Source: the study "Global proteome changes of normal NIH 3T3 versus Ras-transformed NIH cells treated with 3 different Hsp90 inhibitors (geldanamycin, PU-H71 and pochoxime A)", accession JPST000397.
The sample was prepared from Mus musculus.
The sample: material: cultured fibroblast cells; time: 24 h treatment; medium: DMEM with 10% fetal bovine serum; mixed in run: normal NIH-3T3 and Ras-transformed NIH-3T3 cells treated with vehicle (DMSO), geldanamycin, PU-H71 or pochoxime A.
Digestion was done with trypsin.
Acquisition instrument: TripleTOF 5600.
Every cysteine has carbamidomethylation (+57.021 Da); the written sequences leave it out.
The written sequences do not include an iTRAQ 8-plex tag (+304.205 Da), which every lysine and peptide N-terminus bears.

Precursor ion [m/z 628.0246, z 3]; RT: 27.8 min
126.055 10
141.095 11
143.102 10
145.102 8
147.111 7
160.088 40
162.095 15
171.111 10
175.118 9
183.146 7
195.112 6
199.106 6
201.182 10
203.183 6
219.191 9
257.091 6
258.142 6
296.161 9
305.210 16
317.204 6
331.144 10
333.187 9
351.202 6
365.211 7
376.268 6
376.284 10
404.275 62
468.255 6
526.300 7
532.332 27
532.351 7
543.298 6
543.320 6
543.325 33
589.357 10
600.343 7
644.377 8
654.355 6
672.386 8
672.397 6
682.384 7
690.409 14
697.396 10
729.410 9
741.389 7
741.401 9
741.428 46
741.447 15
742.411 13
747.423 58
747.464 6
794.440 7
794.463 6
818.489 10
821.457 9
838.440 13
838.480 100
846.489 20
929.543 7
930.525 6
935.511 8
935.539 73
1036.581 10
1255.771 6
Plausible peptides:
- VQGTGVTPPPTPLGTR: 99%
Precursor error: -5.7 ppm; Cleavages seen: 13 of 15; Precursor neutral mass: 1881.052 Da; Order taken from the database: P12-L13, G14-T15
Interpreted peaks:
internal-LG 171.111
y1 175.118
internal-PP 195.112
internal-TP 199.106
internal-TPP 296.161
whole tag 305.210
y3 333.187
a1 376.284
b1 404.275
y5-NH3 526.300
b2 532.332
y5 543.325
b3 589.357
y6 644.377
b4-H2O 672.397
b4 690.409
b5-H2O 729.410
y7 741.428
b5 747.423
y8-NH3 821.457
y8 838.480
b6 846.489
b7-H2O 929.543
b7-NH3 930.525
y9 935.539
y10 1036.581